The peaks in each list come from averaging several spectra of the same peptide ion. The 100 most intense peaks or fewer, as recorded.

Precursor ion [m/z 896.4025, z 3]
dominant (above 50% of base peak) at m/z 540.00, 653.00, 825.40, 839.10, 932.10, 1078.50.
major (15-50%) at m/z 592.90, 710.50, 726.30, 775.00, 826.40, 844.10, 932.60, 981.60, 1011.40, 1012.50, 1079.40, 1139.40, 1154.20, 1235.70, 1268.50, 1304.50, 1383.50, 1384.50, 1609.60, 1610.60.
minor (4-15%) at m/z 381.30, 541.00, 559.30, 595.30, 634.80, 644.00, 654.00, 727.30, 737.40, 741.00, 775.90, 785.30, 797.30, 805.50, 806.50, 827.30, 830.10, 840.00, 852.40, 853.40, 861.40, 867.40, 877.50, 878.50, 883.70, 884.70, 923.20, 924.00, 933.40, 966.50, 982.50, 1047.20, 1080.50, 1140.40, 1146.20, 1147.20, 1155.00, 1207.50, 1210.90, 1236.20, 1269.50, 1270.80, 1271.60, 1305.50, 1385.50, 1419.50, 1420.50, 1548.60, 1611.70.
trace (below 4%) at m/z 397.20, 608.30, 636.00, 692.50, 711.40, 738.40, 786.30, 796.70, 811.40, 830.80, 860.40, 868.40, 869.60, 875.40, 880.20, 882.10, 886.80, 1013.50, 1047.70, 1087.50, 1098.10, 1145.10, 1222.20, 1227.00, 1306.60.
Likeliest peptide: Q[-17.0265]REPTMVWQEDPEPEDENLYAK - 99%
Chemical formula: C117H171N29O42S | Theoretical neutral mass: 2686.1857 Da | Explained intensity: 74%
Marked peaks:
381.30: y3
397.20: b3
540.00: y9 2+
595.30: b5
608.30: y5
634.80: b10 2+
653.00: y11 2+
710.50: y12 2+
726.30: b6
727.30: b6 isotope
737.40: y6
741.00: b12 2+
775.00: y13 2+
805.50: b13 2+
825.40: b7
826.40: b7 isotope
839.10: y14 2+
852.40: y7
853.40: y7 isotope
932.10: y15 2+
981.60: y16 2+
1011.40: b8
1012.50: b8 isotope
1047.20: y17 2+
1078.50: y9
1079.40: y9 isotope
1139.40: b9
1140.40: b9 isotope
1146.20: y19 2+
1154.20: b19 2+
1207.50: y10
1235.70: b20 2+
1268.50: b10
1269.50: b10 isotope
1270.80: b21 2+
1304.50: y11
1305.50: y11 isotope
1383.50: b11
1384.50: b11 isotope
1419.50: y12
1420.50: y12 isotope
1548.60: y13
1609.60: b13
1610.60: b13 isotope

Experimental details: In terms of species, the sample is from Rattus norvegicus. Fragmentation technique: CID. MS2 resolution: low (0.5 m/z tolerance).